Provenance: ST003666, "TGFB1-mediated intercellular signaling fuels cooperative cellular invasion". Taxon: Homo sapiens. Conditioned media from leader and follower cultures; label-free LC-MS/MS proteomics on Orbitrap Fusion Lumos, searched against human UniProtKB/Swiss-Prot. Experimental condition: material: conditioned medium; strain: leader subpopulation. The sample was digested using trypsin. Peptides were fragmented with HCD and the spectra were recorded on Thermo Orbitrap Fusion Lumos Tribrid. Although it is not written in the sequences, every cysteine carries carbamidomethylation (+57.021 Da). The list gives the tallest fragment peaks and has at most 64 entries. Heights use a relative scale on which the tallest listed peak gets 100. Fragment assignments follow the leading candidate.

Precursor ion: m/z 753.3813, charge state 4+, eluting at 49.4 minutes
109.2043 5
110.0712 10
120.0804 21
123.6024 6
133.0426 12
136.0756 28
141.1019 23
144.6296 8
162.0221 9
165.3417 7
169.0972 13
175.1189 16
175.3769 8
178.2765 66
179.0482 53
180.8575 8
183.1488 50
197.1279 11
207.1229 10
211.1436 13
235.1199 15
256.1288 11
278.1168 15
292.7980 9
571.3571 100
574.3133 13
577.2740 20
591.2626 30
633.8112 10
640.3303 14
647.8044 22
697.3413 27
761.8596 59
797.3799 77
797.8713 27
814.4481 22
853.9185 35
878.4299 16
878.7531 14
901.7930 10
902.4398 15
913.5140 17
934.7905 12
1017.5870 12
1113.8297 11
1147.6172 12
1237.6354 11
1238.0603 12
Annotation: 175.12 y1 | 571.36 y5 | 814.45 y7 | 913.51 y8 | 1147.62 y10 | 574.31 y10²⁺ | 901.79 y24³⁺ | 211.14 b2 | 183.15 a2 | 256.13 int. PAS | 577.27 int. PHVQD | 110.07 Imm-H | 120.08 Imm-F | 136.08 Imm-Y
Peptide: PLPASAYIEDGRFDLSMPHVQDPSLVR
Conf.: highly likely
Runners-up: n/a
Calculated mass: 3009.5018 Da; Share of listed intensity explained: 33%; Cleavages seen: 7 of 26; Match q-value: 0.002; From protein: Receptor-type tyrosine-protein phosphatase F (PTPRF, P10586); Taxon: Homo sapiens; Order taken from the database: P1-L2, A4-M17, P18-H19, Q21-D22, P23-V26